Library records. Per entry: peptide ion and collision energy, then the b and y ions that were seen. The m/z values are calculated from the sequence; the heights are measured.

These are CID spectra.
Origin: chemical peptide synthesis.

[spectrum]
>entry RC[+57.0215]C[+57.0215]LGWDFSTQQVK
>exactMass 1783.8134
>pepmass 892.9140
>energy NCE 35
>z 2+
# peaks
317.139=2 = b2
374.240=5 = y3
474.694=2 = b7^2
477.170=4 = b3
502.298=3 = y4
548.229=4 = b8^2
569.780=2 = y9^2
590.254=11 = b4
591.745=6 = b9^2
603.346=7 = y5
642.268=4 = b10^2
647.275=9 = b5
690.378=15 = y6
706.298=9 = b11^2
734.848=2 = y12^2
770.327=20 = b12^2
814.863=3 = y13^2
819.861=17 = b13^2
833.355=29 = b6
837.446=82 = y7
948.381=100 = b7
952.473=12 = y8
1095.450=31 = b8
1138.553=4 = y9
1182.482=17 = b9
1195.574=7 = y10
1283.530=18 = b10
1308.658=3 = y11
1411.588=30 = b11
1539.647=14 = b12
1628.720=2 = y13
1638.715=12 = b13

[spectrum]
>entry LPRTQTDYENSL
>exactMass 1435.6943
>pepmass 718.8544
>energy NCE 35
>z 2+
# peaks
219.134=3 = y2
333.177=7 = y3
349.203=3 = b6^2
367.245=7 = b3
406.717=6 = b7^2
462.219=4 = y4
468.293=3 = b4
488.248=2 = b8^2
552.770=19 = b9^2
596.352=35 = b5
609.791=35 = b10^2
613.786=3 = y10^2
625.283=18 = y5
653.307=100 = b11^2
662.312=15 = y11^2
697.399=20 = b6
740.310=2 = y6
812.426=51 = b7
841.357=6 = y7
969.416=2 = y8
975.489=51 = b8
1070.464=6 = y9
1104.532=62 = b9
1218.575=18 = b10
1226.565=2 = y10
1305.607=2 = b11
1323.618=2 = y11

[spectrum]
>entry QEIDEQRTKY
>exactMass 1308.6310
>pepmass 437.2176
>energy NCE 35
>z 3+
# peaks
182.081=9 = y1
258.108=2 = b2
348.195=66 = y5^2
371.193=1 = b3
411.224=2 = y3
412.717=48 = y6^2
470.230=100 = y7^2
486.219=1 = b4
500.738=2 = b8^2
526.772=59 = y8^2
564.786=42 = b9^2
591.293=2 = y9^2
615.262=2 = b5

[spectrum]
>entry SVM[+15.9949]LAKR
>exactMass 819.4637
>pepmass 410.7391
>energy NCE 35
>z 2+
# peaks
175.119=14 = y1
187.108=18 = b2
303.214=11 = y2
317.689=100 = y5^2
323.683=1 = b6^2
334.143=12 = b3
367.223=13 = y6^2
374.251=25 = y3
447.227=4 = b4
487.335=40 = y4
518.264=4 = b5
634.370=57 = y5

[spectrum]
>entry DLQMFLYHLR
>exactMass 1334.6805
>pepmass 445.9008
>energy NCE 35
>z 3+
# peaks
229.118=22 = b2
294.666=1 = y4^2
351.208=7 = y5^2
357.177=7 = b3
424.742=13 = y6^2
425.262=10 = y3
488.217=2 = b4
490.263=94 = y7^2
554.292=100 = y8^2
588.325=1 = y4

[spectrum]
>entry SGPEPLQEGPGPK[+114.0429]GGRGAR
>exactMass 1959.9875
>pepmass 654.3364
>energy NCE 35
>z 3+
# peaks
242.114=3 = b3
371.156=10 = b4
456.760=1 = y8^2
468.209=1 = b5
533.797=5 = y10^2
562.308=26 = y11^2
573.322=1 = y6
581.293=3 = b6
626.829=16 = y12^2
690.858=10 = y13^2
709.352=3 = b7
747.400=5 = y14^2
795.927=100 = y15^2
838.394=3 = b8
860.448=13 = y16^2
895.416=1 = b9
908.974=9 = y17^2

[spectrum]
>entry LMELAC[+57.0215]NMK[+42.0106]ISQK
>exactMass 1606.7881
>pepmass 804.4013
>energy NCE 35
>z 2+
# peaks
245.132=4 = b2
275.171=3 = y2
362.203=71 = y3
374.174=20 = b3
475.287=33 = y4
487.258=10 = b4
525.757=4 = y8^2
558.296=15 = b5
561.276=4 = y9^2
617.818=7 = y10^2
645.393=32 = y5
682.339=27 = y11^2
718.326=12 = b6
747.859=7 = y12^2
776.433=22 = y6
832.369=4 = b7
890.476=40 = y7
963.410=11 = b8
1050.507=100 = y8
1121.544=74 = y9
1133.515=27 = b9
1234.628=25 = y10
1246.599=76 = b10
1333.631=6 = b11
1363.671=10 = y11
1461.690=11 = b12

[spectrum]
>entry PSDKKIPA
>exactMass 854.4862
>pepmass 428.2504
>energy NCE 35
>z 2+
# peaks
185.092=8 = b2
187.108=100 = y2
278.694=3 = y5^2
300.192=27 = y3
335.200=16 = b6^2
336.208=39 = y6^2
379.724=2 = y7^2
383.727=33 = b7^2
428.287=1 = y4
556.382=40 = y5
669.393=98 = b6
671.409=15 = y6

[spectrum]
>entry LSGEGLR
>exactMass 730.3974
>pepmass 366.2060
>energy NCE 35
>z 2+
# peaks
175.119=2 = y1
201.123=42 = b2
288.203=1 = y2
309.664=1 = y6^2
345.224=12 = y3
387.187=5 = b4
474.267=4 = y4
531.289=100 = y5
618.321=35 = y6

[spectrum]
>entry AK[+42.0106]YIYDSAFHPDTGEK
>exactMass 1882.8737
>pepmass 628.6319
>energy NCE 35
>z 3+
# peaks
242.150=10 = b2
405.213=8 = b3
434.225=4 = y4
518.297=2 = b4
544.754=5 = y10^2
602.267=3 = y11^2
619.796=2 = b10^2
646.304=4 = y6
683.799=12 = y12^2
725.836=1 = b12^2
740.341=27 = y13^2
783.363=2 = y7
821.873=100 = y14^2
930.432=1 = y8

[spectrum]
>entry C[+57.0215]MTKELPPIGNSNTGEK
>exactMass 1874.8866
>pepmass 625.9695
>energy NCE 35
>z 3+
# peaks
292.078=4 = b2
375.175=3 = y7^2
382.177=3 = b6^2
393.126=2 = b3
403.686=4 = y8^2
430.704=41 = b7^2
434.225=2 = y4
479.230=52 = b8^2
508.754=11 = y10^2
521.221=16 = b4
535.772=50 = b9^2
548.267=20 = y5
557.280=100 = y11^2
564.283=17 = b10^2
613.822=21 = y12^2
635.299=8 = y6
650.264=2 = b5
664.820=6 = b12^2
721.842=2 = b13^2
742.391=3 = y14^2
749.342=20 = y7
763.348=77 = b6
772.366=1 = b14^2
792.915=20 = y15^2
806.364=72 = y8
860.400=5 = b7
865.398=3 = b16^2
919.448=13 = y9
1016.501=29 = y10
1070.537=4 = b9
1113.553=2 = y11

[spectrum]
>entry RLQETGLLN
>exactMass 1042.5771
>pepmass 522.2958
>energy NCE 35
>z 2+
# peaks
246.145=23 = y2
270.192=9 = b2
314.674=5 = b5^2
343.185=2 = b6^2
359.229=7 = y3
398.251=9 = b3
399.727=11 = b7^2
416.250=12 = y4
456.269=47 = b8^2
527.294=4 = b4
628.341=12 = b5
646.341=12 = y6
685.363=9 = b6
774.399=26 = y7
798.447=58 = b7
887.483=2 = y8
911.531=100 = b8